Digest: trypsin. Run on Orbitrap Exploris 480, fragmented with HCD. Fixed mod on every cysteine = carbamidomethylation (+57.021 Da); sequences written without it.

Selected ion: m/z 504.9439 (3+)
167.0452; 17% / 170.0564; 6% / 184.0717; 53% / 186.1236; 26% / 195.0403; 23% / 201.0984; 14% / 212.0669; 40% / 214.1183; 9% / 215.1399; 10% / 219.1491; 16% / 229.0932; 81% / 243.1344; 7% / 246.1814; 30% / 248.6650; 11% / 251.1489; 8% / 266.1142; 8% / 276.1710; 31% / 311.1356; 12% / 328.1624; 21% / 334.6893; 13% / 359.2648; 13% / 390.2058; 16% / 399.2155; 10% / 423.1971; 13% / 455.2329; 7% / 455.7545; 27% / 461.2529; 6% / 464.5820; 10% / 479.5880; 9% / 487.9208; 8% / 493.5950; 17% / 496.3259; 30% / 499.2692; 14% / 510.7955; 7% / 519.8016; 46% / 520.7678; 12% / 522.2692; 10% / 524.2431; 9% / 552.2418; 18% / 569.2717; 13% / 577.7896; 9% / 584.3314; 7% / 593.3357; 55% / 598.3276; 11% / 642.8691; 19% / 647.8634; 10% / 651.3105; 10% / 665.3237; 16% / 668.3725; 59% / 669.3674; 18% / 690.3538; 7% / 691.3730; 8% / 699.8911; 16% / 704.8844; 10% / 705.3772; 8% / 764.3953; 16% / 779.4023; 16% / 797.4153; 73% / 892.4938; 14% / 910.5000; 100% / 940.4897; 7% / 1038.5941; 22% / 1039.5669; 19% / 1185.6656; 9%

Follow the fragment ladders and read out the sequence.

The precursor at m/z 504.9439, charge 3+, has a neutral mass of 1511.810 Da.

y series (read from the C-terminus; start 19.018, water plus a proton):
y2 246.1814: +227.1636 = tentatively K + V, order unknown
y3 359.2648: +113.0834 = L/I
y4 496.3259: +137.0611 = H
y6 668.3725: +172.0466 = tentatively D + G, order unknown
y7 797.4153: +129.0428 = E
y8 910.5000: +113.0847 = L/I
y9 1038.5941: +128.0941 = K
y10 1185.6656: +147.0715 = F
The last y ion falls 327.15 short of MH+, which corresponds to a gap (residues unknown)

b series (read from the N-terminus; start 1.007, a proton):
b2 229.0932: +228.0859 = tentatively M + P, or N + N, order unknown
b3 328.1624: +99.0692 = V

The steps fix [228.0859 Da]VFKLE[172.0466 Da]HL[227.1636 Da], where a mass stands for residues that they leave open. Leu and Ile weigh the same, so both are written L.

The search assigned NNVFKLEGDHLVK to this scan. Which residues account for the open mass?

- NN: calculated 228.086, observed 228.0859
- GD: calculated 172.048, observed 172.0466
- VK: calculated 227.163, observed 227.1636
Peptide mass: 1511.810 Da (calculated).

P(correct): 99%
Peak identities:
910.5000  y8
229.0932  b2
797.4153  y7
668.3725  y6
593.3357  y10 2+
519.8016  y9 2+
212.0669  b2-NH3
276.1710  FK internal
246.1814  y2
496.3259  y4
455.7545  y8 2+
186.1236  NV-CO internal
1038.5941  y9
328.1624  b3
642.8691  y11 2+
779.4023  y7-H2O
699.8911  y12 2+
390.2058  y7-H2O 2+
892.4938  y8-H2O
499.2692  p-NH3 3+
201.0984  a2
423.1971  GDHL internal
359.2648  y3
334.6893  y6 2+
569.2717  b10-NH3 2+
311.1356  b3-NH3
248.6650  y4 2+
215.1399  LE-CO internal
399.2155  y7 2+
214.1183  NV internal
1185.6656  y10
251.1489  HL internal
691.3730  y12-NH3 2+
584.3314  y10-H2O 2+
243.1344  LE internal
510.7955  y9-H2O 2+